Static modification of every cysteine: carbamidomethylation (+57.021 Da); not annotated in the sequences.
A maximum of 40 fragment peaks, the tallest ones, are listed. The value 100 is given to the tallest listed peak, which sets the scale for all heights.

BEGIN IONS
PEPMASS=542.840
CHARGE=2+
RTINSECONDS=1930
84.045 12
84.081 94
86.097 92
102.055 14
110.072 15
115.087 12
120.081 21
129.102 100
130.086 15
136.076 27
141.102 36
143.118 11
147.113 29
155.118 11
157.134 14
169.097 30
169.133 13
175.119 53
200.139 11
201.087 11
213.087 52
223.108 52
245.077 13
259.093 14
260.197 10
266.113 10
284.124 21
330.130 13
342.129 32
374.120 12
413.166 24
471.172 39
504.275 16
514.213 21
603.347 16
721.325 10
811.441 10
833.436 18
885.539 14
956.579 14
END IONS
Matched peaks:
147.113	y1
260.197	y2
885.539	y9
956.579	y10
200.139	b2
129.102	y1-18
130.086	y1-17
84.045	imm(E-18)
84.081	imm(K-17)
86.097	imm(L/I)
102.055	imm(E)
Top candidate: KAAALAAEVIK
Confidence: 90%
Molecular formula: C49H89N13O14 | Share of listed intensity explained: 39% | Cleavages seen: 4 of 10 | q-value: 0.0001

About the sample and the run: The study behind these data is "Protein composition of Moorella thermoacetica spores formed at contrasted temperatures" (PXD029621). Sample source (organism): Moorella thermoacetica ATCC 39073. Enzymatic digestion was performed using trypsin. For these measurements the instrument was Exactive Plus and fragmentation was done by HCD.